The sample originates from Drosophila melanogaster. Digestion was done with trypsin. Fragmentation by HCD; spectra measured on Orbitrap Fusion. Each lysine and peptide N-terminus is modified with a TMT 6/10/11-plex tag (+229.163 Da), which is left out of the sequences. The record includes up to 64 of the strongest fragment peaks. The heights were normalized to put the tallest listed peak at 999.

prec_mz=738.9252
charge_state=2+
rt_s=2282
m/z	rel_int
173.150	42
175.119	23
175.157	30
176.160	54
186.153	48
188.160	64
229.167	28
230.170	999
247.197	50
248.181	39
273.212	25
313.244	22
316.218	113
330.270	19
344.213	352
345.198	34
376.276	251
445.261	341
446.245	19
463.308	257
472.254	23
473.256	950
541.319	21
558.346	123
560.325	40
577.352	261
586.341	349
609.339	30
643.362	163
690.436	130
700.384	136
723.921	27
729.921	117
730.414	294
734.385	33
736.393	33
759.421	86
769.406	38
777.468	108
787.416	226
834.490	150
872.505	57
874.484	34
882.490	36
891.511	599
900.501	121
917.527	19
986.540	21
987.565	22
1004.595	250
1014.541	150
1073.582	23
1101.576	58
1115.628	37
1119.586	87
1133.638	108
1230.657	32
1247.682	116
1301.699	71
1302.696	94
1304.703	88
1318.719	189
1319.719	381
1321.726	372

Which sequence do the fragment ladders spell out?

Precursor (2+) at m/z 738.9252: neutral mass 1475.836 Da.

Beginning at water plus a proton (19.018), read the y ions from the C-terminus:
y1 376.276: +357.258 = K(+229.16)
y2 463.308: +87.032 = S
y3 577.352: +114.044 = N
y4 690.436: +113.084 = L/I
y5 777.468: +87.032 = S
y6 834.490: +57.022 = G
y7 891.511: +57.021 = G
y8 1004.595: +113.084 = L/I
y9 1133.638: +129.043 = E
MH+ - last y ion: 343.21 = N with the terminal +229.16

b series, N-terminal end first, starting from the mass of a proton (1.007):
b1 344.213: +343.206 = N with the terminal +229.16
b2 473.256: +129.043 = E
b3 586.341: +113.085 = L/I
b4 643.362: +57.021 = G
b5 700.384: +57.022 = G
b6 787.416: +87.032 = S
b7 900.501: +113.085 = L/I
b8 1014.541: +114.040 = N
b9 1101.576: +87.035 = S
Last b ion to whole peptide (MH+, less water): 357.26 = K(+229.16)

The peptide matched here is NEIGGSLNSK; its mass is calculated as 1475.835 Da. The steps do not tell L from I, so the letters chosen there are not shown by the ladders.

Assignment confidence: 99%
Annotated peaks: whole tag (230.170) | a1 (316.218) | b1 (344.213) | y1 (376.276) | a2 (445.261) | y2 (463.308) | b2 (473.256) | a3 (558.346) | y3-NH3 (560.325) | y3 (577.352) | b3 (586.341) | b4 (643.362) | y4 (690.436) | b5 (700.384) | prec-H2O(2+) (729.921) | prec-NH3(2+) (730.414) | a6 (759.421) | b6-H2O (769.406) | y5 (777.468) | b6 (787.416) | y6 (834.490) | a7 (872.505) | y7-NH3 (874.484) | b7-H2O (882.490) | y7 (891.511) | b7 (900.501) | y8-NH3 (987.565) | y8 (1004.595) | b8 (1014.541) | a9 (1073.582) | b9 (1101.576) | y9-H2O (1115.628) | y9 (1133.638)